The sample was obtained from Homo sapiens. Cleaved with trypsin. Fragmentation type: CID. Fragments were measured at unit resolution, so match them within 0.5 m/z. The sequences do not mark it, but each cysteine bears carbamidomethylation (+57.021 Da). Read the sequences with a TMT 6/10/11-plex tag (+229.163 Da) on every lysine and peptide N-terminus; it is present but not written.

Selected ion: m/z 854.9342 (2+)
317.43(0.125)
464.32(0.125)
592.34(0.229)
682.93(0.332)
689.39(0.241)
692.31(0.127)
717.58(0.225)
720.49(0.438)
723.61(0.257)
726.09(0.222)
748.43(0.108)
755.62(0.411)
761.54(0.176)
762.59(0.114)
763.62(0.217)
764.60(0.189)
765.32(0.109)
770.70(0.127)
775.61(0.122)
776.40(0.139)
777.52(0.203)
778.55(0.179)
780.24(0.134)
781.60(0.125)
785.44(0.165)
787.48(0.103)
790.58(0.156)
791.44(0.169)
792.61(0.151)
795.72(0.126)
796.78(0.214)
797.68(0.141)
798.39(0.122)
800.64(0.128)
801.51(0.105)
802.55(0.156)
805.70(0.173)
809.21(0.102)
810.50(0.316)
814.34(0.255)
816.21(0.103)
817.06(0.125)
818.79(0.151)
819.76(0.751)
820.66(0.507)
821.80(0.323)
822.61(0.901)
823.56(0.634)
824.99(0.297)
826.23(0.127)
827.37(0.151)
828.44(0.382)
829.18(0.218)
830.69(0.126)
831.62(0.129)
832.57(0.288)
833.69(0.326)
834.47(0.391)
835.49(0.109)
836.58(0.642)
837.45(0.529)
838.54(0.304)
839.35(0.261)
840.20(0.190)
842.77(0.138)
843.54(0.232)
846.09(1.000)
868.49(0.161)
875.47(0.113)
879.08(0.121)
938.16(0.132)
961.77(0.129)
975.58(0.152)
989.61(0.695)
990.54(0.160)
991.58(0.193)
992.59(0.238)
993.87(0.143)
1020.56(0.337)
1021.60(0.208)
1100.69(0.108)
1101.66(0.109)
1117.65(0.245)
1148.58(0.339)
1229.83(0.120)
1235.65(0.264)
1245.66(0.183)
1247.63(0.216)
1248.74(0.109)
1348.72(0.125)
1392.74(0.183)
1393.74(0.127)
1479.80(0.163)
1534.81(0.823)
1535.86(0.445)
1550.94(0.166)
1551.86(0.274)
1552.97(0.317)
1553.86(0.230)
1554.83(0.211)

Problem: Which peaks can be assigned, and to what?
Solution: 689.39 y(7), 875.47 y(8), 989.61 y(10), 1117.65 y(11), 1245.66 y(12), 1392.74 y(13), 464.32 b(2), 592.34 b(3), 720.49 b(4), 777.52 b(5), 834.47 b(6), 1020.56 b(7), 1148.58 b(9), 1235.65 b(10), 1348.72 b(11), 1534.81 b(13), 992.59 a(7), 846.09 precursor-H2O++, 835.49 b(6) isotope, 990.54 y(10) isotope, 1021.60 b(7) isotope, 1393.74 y(13) isotope, 1535.86 b(13) isotope

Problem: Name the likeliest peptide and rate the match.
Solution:
* SFQQGGWGASLADR 99%

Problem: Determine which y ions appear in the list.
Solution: y7, y8, y10, y11, y12 and y13.

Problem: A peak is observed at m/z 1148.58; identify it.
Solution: Peak m/z 1148.58 -> b(9): the first 9 residues (SFQQGGWGA), charge 1+.